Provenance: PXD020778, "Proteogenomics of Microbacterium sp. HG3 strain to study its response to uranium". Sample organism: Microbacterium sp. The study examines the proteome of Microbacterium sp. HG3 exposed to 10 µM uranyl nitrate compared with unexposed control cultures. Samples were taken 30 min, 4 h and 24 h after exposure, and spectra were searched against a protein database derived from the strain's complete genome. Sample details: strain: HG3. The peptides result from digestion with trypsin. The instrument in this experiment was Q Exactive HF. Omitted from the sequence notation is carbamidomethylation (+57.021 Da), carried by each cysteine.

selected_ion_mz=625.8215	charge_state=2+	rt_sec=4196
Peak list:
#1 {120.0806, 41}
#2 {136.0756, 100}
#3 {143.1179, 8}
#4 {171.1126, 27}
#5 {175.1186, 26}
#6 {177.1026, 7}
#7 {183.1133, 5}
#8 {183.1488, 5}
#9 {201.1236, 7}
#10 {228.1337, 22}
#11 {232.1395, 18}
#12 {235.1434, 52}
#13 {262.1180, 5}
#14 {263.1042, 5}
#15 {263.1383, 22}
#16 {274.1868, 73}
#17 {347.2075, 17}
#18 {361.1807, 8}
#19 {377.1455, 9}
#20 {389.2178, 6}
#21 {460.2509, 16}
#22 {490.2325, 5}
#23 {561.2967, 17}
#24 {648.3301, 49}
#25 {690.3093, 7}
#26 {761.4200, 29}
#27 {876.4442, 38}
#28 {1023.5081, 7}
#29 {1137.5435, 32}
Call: LGGFDLSTVEGR
Est. probability: 0.99
Modifications: none; Elemental formula: C54H87N15O19; Calculated mass: 1249.6303 Da; Mass error: -1.5 ppm; Matched intensity: 56%; Neutral mass: 1249.628 Da
Ion assignments: 120.0806 imm F, 143.1179 a(2), 171.1126 b(2), 175.1186 y(1), 183.1133 int. LS-18, 201.1236 int. LS, 228.1337 b(3), 232.1395 y(2), 262.1180 int. GGF, 263.1042 int. FD, 361.1807 y(3), 377.1455 int. GGFD, 460.2509 y(4), 490.2325 b(5), 561.2967 y(5), 648.3301 y(6), 761.4200 y(7), 876.4442 y(8), 1023.5081 y(9), 1137.5435 y(11)